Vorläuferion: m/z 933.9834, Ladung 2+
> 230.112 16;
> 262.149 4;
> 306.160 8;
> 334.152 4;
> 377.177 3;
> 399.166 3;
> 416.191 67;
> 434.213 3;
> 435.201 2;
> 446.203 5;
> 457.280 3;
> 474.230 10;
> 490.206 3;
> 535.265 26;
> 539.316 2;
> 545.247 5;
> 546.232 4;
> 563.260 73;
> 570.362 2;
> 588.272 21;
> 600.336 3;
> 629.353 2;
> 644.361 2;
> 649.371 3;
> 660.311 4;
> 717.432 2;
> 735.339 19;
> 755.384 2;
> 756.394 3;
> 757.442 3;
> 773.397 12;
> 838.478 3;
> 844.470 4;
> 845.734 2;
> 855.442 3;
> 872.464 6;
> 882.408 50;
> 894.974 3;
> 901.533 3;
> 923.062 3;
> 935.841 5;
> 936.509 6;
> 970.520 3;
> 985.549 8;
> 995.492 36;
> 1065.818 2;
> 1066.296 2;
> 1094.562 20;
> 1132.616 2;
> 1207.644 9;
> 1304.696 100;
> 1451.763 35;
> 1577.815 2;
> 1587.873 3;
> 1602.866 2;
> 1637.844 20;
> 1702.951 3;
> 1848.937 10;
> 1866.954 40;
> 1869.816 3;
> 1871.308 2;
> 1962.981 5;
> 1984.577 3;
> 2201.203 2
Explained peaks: b2 at 230.112; y2 at 262.149; int. WF-CO at 306.160; int. WF at 334.152; y3 at 377.177; b3-NH3 at 399.166; b3 at 416.191; int. FPIV at 457.280; y4 at 474.230; a4 at 535.265; b4-H2O at 545.247; b4-NH3 at 546.232; b4 at 563.260; int. PIVIF at 570.362; y5 at 588.272; b5 at 660.311; int. PIVIFF at 717.432; y6 at 735.339; b6-H2O at 755.384; b6 at 773.397; a7 at 844.470; b7-NH3 at 855.442; b7 at 872.464; y7 at 882.408; b8 at 985.549; y8 at 995.492; y9 at 1094.562; b9 at 1132.616; y10 at 1207.644; y11 at 1304.696; y12 at 1451.763; y13 at 1637.844; parent at 1866.954
First choice: TQWFPIVIFFNPDSR
Confidence: very strong
Next best: -
Mods: none
Precursor error: +3.1 ppm
Explained intensity: 86%
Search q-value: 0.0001
Protein match: Tight junction protein 2 (Tjp2, Q9Z0U1)
Observed mass: 1865.952 Da
Order not fixed by the main ion series: T1-Q2, S14-R15

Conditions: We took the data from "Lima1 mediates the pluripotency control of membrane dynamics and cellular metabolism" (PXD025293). Sample species: Mus musculus. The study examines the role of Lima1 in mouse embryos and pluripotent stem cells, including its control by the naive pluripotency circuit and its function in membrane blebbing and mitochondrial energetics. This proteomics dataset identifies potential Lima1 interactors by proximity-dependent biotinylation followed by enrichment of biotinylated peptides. The protease here was trypsin. The mass spectrometer used for acquisition was timsTOF Pro. Fragment m/z values are singly charged equivalents where a charge could be assigned, and as recorded otherwise.